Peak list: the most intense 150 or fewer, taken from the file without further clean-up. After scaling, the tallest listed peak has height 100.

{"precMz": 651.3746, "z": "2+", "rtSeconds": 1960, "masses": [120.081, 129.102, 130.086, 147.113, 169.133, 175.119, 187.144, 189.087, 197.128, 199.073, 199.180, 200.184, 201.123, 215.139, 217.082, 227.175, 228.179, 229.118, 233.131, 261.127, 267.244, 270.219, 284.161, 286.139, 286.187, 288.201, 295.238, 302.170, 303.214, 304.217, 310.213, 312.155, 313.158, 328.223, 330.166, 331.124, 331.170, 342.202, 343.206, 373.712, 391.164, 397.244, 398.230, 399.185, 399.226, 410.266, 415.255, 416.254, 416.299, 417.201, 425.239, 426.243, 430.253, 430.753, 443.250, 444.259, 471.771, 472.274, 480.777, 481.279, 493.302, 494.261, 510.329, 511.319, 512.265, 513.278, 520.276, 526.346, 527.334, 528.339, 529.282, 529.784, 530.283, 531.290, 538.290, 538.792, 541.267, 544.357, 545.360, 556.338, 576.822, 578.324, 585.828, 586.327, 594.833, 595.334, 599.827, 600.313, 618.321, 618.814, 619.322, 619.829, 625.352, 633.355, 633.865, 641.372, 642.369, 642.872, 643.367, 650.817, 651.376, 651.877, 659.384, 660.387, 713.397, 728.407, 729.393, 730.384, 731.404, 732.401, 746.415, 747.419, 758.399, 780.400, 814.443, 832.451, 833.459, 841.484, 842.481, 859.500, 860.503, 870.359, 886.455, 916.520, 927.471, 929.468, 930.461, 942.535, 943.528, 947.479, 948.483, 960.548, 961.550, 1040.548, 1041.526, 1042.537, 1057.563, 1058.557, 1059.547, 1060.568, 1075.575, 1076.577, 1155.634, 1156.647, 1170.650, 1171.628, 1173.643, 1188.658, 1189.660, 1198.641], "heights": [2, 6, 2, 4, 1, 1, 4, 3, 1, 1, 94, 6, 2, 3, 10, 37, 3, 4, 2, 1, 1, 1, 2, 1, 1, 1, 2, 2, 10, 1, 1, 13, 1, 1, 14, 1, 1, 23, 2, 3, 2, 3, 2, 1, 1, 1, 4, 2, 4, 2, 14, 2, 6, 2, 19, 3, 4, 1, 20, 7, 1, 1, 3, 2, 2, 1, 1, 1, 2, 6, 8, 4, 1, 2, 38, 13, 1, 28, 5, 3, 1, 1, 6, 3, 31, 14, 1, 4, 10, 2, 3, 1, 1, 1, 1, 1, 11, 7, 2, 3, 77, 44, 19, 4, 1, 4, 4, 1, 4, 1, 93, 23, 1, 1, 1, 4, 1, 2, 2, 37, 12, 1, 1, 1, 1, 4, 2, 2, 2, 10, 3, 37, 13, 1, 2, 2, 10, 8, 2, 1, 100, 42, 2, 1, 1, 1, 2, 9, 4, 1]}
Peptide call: LLDTLSDQIRK
Assignment confidence: very strong, 99%
Chemical formula: C56H100N16O19
Explained intensity: 90%
Bond coverage: 10 of 10
Measured neutral mass: 1300.735 Da
Matched peaks: 1075.575 -> y9, 199.180 -> a2, 746.415 -> y6, 651.376 -> p++, 651.877 -> p++ isotope, 1076.577 -> y9 isotope, 538.290 -> y9++, 960.548 -> y8, 859.500 -> y7, 227.175 -> b2, 594.833 -> y10++, 544.357 -> y4, 747.419 -> y6 isotope, 342.202 -> b3, 480.777 -> y8++, 659.384 -> y5, 443.250 -> b4, 425.239 -> b4-H2O, 595.334 -> y10++ isotope, 330.166 -> internal-LDT, 312.155 -> internal-LDT-H2O, 538.792 -> y9++ isotope, 961.550 -> y8 isotope, 860.503 -> y7 isotope, 642.369 -> p-H2O++, 217.082 -> internal-DT, 1057.563 -> y9-H2O, 303.214 -> y2, 1188.658 -> y10, 1058.557 -> y9-H2O isotope, 529.282 -> y9-H2O++, 481.279 -> y8++ isotope, 642.872 -> p-H2O++ isotope, 200.184 -> a2 isotope, 585.828 -> y10-H2O++, 430.253 -> y7++, 528.339 -> a5, 129.102 -> y1-H2O, 545.360 -> y4 isotope, 729.393 -> y6-NH3, 229.118 -> internal-LD, 187.144 -> internal-TL-CO, 660.387 -> y5 isotope, 529.784 -> y9-H2O++ isotope, 1189.660 -> y10 isotope, 471.771 -> y8-H2O++, 415.255 -> a4, 728.407 -> y6-H2O, 147.113 -> y1, 416.299 -> y3, 586.327 -> y10-H2O++ isotope, 556.338 -> b5, 215.139 -> internal-TL, 189.087 -> internal-DT-CO, 228.179 -> b2 isotope, 373.712 -> y6++, 942.535 -> y8-H2O, 527.334 -> y4-NH3, 343.206 -> b3 isotope, 426.243 -> b4-H2O isotope, 430.753 -> y7++ isotope, 417.201 -> internal-DTLS, 1155.634 -> b10, 284.161 -> internal-TLS-H2O, 842.481 -> y7-NH3, 130.086 -> y1-NH3, 302.170 -> internal-TLS, 841.484 -> y7-H2O, 416.254 -> a4 isotope, 201.123 -> internal-LS, 331.170 -> internal-LDT isotope, 625.352 -> b6-H2O, 758.399 -> b7, 197.128 -> internal-TL-H2O, 472.274 -> y8-H2O++ isotope, 1156.647 -> b10 isotope, 1170.650 -> y10-H2O, 199.073 -> internal-DT-H2O, 313.158 -> internal-LDT-H2O isotope, 526.346 -> y4-H2O, 1171.628 -> y10-NH3, 513.278 -> internal-DQIR, 530.283 -> y9-H2O++ 2nd isotope, 286.187 -> y2-NH3, 886.455 -> b8, 304.217 -> y2 isotope, 641.372 -> y5-H2O, 331.124 -> internal-SDQ, 578.324 -> b10++

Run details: Sample details: run type: standard. Method used for fragmentation: HCD. Material: synthetic peptides.